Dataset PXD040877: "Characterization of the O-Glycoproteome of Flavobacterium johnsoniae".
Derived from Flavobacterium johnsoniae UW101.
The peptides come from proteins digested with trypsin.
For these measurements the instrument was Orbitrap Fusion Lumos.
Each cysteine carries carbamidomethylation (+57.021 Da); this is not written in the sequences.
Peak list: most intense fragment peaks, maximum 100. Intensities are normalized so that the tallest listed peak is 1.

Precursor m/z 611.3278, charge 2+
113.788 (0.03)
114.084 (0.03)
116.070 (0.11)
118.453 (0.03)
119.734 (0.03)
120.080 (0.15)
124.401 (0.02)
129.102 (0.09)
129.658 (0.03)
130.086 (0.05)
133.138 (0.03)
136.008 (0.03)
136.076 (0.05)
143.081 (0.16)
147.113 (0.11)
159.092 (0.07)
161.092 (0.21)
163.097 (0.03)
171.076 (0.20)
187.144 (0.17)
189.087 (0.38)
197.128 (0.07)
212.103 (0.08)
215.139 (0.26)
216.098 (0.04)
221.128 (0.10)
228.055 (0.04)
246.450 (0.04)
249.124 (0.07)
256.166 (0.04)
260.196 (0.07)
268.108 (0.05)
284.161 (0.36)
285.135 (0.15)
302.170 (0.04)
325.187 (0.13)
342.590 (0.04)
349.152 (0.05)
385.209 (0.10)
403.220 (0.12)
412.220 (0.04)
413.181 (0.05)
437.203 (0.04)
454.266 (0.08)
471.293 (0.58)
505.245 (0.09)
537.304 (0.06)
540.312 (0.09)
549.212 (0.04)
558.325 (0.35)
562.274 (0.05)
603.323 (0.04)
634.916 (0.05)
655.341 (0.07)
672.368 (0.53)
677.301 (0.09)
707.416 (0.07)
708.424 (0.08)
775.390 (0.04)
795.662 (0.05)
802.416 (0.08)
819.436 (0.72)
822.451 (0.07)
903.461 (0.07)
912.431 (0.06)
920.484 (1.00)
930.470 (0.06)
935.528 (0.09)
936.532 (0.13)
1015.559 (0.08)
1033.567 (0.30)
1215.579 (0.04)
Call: STLTFNSPNLK
Certainty: 99%
Also possible: n/a
Mass error: +0.8 ppm
Matched intensity: 75%
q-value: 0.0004
Protein match: Secretion system C-terminal sorting domain-containing protein (Fjoh_1188, A5FKP5)
Species: Flavobacterium johnsoniae
Peptide ends: one end was not made by the enzyme
Fragment assignments: 120.08 is imm(F); 129.10 is y1-H2O; 130.09 is y1-NH3; 147.11 is y1; 161.09 is a2; 171.08 is b2-H2O; 187.14 is internal-TL-CO; 189.09 is b2; 197.13 is internal-TL-H2O; 212.10 is internal-PN; 215.14 is internal-TL; 221.13 is internal-TF-CO; 249.12 is internal-TF; 260.20 is y2; 284.16 is b3-H2O; 302.17 is b3; 325.19 is internal-PNL; 349.15 is internal-FNS; 385.21 is b4-H2O; 403.22 is b4; 412.22 is internal-SPNL; 413.18 is internal-NSPN; 454.27 is y4-NH3; 471.29 is y4; 540.31 is y5-H2O; 558.33 is y5; 655.34 is y6-NH3; 672.37 is y6; 802.42 is y7-NH3; 819.44 is y7; 903.46 is y8-NH3; 920.48 is y8; 1015.56 is y9-H2O; 1033.57 is y9